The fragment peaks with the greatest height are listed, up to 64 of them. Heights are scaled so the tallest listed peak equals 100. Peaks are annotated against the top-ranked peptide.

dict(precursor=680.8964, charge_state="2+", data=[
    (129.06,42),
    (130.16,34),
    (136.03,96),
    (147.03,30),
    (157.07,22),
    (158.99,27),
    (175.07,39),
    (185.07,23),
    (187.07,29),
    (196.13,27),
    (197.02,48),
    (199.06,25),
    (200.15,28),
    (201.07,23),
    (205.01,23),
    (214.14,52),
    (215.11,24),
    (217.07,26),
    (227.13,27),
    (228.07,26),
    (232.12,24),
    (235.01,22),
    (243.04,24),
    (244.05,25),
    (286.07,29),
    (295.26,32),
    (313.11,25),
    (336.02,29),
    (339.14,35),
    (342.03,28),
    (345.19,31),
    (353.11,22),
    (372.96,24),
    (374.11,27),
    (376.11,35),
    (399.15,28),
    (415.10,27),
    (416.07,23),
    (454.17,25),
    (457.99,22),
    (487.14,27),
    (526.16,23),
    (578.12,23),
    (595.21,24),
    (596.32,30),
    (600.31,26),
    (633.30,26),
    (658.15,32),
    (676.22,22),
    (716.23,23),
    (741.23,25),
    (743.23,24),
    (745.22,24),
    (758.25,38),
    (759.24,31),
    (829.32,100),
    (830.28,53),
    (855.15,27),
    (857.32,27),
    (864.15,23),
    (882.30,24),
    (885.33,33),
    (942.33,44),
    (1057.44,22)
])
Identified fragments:
y1 +K 147.03
y3 +LN 374.11
y4 +I 487.14
y5 +I 600.31
y8 +GDI 885.33
b3 +QIA 313.11
y1-H2O 129.06
y2-NH3 244.05
b3-H2O 295.26
b7-H2O 743.23
a2 214.14
Y immonium 136.03
First choice: QIAYGDIIILNK
Probability: 98%
Elemental formula: C63H105N15O18; Theoretical neutral mass: 1359.7762 Da; Precursor mass error: +1.5 ppm; Cleavages seen: 6 of 11; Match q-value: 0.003; Order not fixed by the main ion series: Q1-A3, G5-I7, L10-N11

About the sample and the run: Organism of origin: Trichodesmium erythraeum IMS101. Sample details: strain: IMS101. Enzyme: trypsin. Data were collected on Orbitrap Fusion. The fragment scans are low resolution (about ±0.5 m/z).